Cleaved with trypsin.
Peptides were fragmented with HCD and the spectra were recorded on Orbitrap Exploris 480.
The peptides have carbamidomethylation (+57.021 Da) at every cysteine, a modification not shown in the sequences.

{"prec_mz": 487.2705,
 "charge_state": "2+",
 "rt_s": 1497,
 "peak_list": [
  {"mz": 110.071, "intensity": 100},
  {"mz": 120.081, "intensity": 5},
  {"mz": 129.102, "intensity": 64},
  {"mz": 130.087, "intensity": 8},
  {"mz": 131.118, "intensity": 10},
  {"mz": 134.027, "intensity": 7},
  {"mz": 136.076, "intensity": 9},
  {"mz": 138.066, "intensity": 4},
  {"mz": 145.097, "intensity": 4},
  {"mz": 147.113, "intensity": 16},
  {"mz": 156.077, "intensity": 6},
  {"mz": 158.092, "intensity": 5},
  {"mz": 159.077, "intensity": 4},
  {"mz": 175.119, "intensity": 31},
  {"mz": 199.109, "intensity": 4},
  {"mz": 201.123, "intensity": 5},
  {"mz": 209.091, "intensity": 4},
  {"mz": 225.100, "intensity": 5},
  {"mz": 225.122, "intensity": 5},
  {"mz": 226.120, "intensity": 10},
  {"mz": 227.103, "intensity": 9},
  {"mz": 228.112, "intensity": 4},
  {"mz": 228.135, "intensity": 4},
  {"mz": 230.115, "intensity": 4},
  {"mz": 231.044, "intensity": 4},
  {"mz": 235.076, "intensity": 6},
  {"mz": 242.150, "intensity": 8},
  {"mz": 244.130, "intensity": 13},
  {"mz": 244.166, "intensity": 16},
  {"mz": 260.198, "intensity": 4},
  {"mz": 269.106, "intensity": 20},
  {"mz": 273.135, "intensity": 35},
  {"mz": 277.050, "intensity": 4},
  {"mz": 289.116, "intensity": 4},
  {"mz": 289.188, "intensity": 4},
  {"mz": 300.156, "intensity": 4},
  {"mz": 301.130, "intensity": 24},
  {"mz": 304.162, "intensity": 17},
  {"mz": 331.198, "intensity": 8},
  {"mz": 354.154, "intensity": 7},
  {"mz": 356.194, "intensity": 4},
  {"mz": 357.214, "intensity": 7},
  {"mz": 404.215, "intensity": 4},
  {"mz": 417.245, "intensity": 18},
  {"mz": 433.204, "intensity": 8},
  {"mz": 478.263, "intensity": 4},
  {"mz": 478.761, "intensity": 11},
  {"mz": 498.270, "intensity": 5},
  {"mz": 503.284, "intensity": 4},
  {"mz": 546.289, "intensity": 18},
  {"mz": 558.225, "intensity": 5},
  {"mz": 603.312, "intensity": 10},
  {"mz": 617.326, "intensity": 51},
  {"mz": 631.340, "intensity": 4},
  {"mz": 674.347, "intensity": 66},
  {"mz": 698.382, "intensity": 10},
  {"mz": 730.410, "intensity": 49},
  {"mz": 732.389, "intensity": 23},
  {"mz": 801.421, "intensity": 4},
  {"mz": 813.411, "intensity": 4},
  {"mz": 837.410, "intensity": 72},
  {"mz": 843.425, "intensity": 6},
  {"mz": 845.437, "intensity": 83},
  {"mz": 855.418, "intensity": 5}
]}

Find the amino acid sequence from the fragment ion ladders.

The precursor's neutral mass is 972.526 Da, given m/z 487.2705 and charge 2+.

y ions: C-terminus first, starting mass water plus a proton (19.018):
y1 175.119: +156.101 = R
y2 304.162: +129.043 = E
y3 433.204: +129.042 = E
y4 546.289: +113.085 = L/I
y5 617.326: +71.037 = A
y6 730.410: +113.084 = L/I
y7 845.437: +115.027 = D
End of the y ladder to MH+: 128.10 = K

b-ion series, N-terminus onward, starting at 1.007 (a proton):
b2 244.130: +243.123 = maybe D + K, or R + S; order not shown
b3 357.214: +113.084 = L/I

Sequence matched: KDIAIEER (theoretical mass 972.524 Da). Caveat: nothing in these steps tells L from I.

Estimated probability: 0.99
Fragment ions: y1-NH3 (158.092), y1 (175.119), b2-H2O (226.120), b2-NH3 (227.103), b2 (244.130), int. DIA (300.156), y2 (304.162), b3 (357.214), y3 (433.204), precursor-H2O^2 (478.263), precursor-NH3^2 (478.761), y4 (546.289), y5 (617.326), y6 (730.410), y7 (845.437)